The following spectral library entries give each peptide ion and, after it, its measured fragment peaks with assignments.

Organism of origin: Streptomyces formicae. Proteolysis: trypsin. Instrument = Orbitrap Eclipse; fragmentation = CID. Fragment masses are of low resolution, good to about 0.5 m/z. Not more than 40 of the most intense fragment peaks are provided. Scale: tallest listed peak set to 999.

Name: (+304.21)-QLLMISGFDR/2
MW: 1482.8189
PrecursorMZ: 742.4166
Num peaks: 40
433.2 349 b1+
451.2 324
452.2 121
546.3 308 b2+
564.2 166 y5-NH3+
579.4 295
581.3 226 y5+
602.3 294
630.0 364
659.4 365 b3+
694.4 142 y6+
714.3 139
716.1 160
717.9 156
721.0 239
721.6 471
724.3 430
727.7 657
728.2 235
733.4 344 p-H2O++
734.0 360
790.5 417 b4+
825.3 199 y7+
887.4 369
903.5 415 b5+
938.4 295 y8+
948.6 129
990.5 224 b6+
1051.5 489 y9+
1254.6 335
1309.6 844 b9+
1310.7 174 b9+ isotope
1322.6 219
1323.7 913
1324.6 459
1325.7 397
1326.7 872
1327.6 752
1328.7 999
1329.7 587
Certainty: 99%

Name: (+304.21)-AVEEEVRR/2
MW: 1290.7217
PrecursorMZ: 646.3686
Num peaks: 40
321.0 29
393.1 48
430.3 37 y3+
434.2 39
559.3 79 y4+
568.4 384
576.3 51 a3+
586.1 125 b3-H2O+
588.2 33
589.2 47
589.6 50
593.7 91
594.2 34
597.9 35
598.4 53
598.8 30
602.5 74
604.2 59 b3+
607.2 45
610.4 79
611.2 84
613.4 71
614.4 112
615.2 80
616.4 261
618.3 54
619.3 53
623.5 65
624.3 74
625.4 54
627.7 57
628.4 999
629.4 218
637.3 536 p-H2O++
637.9 381
664.7 102
733.4 45 b4+
862.5 101 b5+
1117.6 371 b7+
1135.7 47
Certainty: 95%

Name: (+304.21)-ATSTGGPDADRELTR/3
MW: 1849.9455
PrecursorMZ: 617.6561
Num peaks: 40
337.7 283 y5++
389.2 97 y3+
430.7 587 y7++
431.2 199
557.3 77
558.4 130
565.2 185 y10++
567.3 72
582.1 72
582.7 299
591.7 72
596.8 74
599.4 166
603.0 265
603.4 185
605.6 77
606.0 95
608.3 75
608.8 317
609.3 104
731.8 126 b12++
732.2 74
779.4 103 b6+
788.4 106 b13++
811.3 76
811.8 109
829.8 70 b14-H2O++
838.9 224 b14++
839.4 133
839.9 76
845.9 148
846.4 309
846.9 529
847.4 235
847.9 429
848.4 767
849.0 999
860.8 72
991.5 270 b8+
1177.5 184 b10+
Certainty: 99%

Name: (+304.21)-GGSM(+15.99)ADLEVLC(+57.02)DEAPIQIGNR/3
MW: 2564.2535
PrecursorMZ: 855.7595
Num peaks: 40
346.1 159 y3+
405.0 84
459.2 159 y4+
476.1 90
541.7 95
587.3 198 y5+
590.9 354 b9++
647.3 220 b10++
735.5 88
797.5 999 y7+
798.5 503 y7+ isotope
799.4 144
807.2 252 y14++
815.6 451
821.2 282
823.2 118
824.9 82
829.0 112
838.0 92
838.4 121
844.0 89
868.4 179 y8+
869.5 119 y8+ isotope
884.8 183
885.4 269 b14++
952.4 99 b7+
990.5 113 b16++
1081.5 183 b8+
1082.5 173
1110.6 121
1111.0 677 b18++
1111.6 398
1112.4 90
1180.6 342 b9+
1181.5 236 b9+ isotope
1196.6 76
1293.7 251 b10+
1294.6 208 b10+ isotope
1768.7 91 b14+
1769.8 115 b14+ isotope
Certainty: 99%